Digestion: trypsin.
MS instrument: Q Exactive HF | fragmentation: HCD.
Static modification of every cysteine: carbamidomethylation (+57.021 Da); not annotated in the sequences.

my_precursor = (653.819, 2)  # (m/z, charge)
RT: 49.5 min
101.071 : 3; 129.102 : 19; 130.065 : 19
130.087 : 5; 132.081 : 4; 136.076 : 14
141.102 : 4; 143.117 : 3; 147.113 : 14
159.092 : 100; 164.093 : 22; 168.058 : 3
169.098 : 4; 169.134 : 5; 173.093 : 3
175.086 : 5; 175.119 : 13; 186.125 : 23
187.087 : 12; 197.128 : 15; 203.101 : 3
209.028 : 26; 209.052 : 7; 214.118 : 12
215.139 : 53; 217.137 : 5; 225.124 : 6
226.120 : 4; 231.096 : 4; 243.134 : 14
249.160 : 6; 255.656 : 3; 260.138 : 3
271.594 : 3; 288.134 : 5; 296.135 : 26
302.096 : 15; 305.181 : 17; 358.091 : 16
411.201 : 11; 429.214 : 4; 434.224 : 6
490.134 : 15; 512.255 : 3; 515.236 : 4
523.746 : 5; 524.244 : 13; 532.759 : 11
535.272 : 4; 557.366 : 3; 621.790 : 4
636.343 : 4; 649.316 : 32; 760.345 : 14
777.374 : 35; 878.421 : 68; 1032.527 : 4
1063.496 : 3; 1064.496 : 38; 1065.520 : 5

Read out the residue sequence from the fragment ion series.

For precursor m/z 653.819 and charge 2+: neutral mass 1305.623 Da.

y series (read from the C-terminus; start 19.018, water plus a proton):
y1 147.113: +128.095 = K
y3 305.181: +158.068 = possibly A + S, or G + T
y4 434.224: +129.043 = E
y5 535.272: +101.048 = T
y6 649.316: +114.044 = N
y7 777.374: +128.058 = Q
y8 878.421: +101.047 = T
y9 1064.496: +186.075 = W
From the end of the y ladder to the whole peptide (MH+): 242.13 = possibly E + L/I, or K + N

The b series is read from the N-terminus and starts from a proton (1.007):
b2 243.134: +242.127 = possibly E + L/I, or K + N
b3 429.214: +186.080 = W

Reading, N- to C-terminus: [242.127]WTQNTE[158.068]K (unresolved stretches are given as masses).

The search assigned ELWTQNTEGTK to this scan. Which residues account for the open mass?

- EL: calculated 242.127, observed 242.127
- GT: calculated 158.069, observed 158.068
Calculated mass 1305.620 Da; observed 1305.623 Da.

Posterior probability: 99%
Peak annotations: 159.092 is Imm-W, 878.421 is y8, 215.139 is a2, 1064.496 is y9, 777.374 is y7, 649.316 is y6, 129.102 is y1-H2O, 305.181 is y3, 760.345 is y7-NH3, 147.113 is y1, 243.134 is b2, 524.244 is y9-NH3 2+, 532.759 is y9 2+, 411.201 is b3-H2O, 225.124 is b2-H2O, 434.224 is y4, 523.746 is y9-H2O 2+, 288.134 is internal WT, 130.087 is y1-NH3, 429.214 is b3, 535.272 is y5, 231.096 is internal TE, 203.101 is internal TE-CO, 512.255 is b4-H2O, 260.138 is internal WT-CO, 101.071 is Imm-Q